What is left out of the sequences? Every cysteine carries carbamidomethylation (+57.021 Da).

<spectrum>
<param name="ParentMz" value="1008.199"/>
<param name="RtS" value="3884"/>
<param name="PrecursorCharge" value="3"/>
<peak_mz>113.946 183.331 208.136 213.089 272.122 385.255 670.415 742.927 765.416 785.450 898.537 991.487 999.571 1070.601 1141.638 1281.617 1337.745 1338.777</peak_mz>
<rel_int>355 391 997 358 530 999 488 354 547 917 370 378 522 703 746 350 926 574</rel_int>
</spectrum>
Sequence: DVGVLNQVALTEPDM[Oxidation]SPVAATIDATLPIR (0.90)
Modifications: oxidation on M15
Cleavages seen: 9 of 28
Residues the ladder does not order: D1-G3, V4-S16, P17-V18, A24-L26, P27-R29
Assigned peaks: 385.26: y3, 1337.75: y13, 785.45: y7, 1141.64: y11, 1070.60: y10, 272.12: b3, 999.57: y9, 670.42: y6, 898.54: y8

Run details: The digesting enzyme was trypsin. Recorded with HCD fragmentation (instrument: Q Exactive).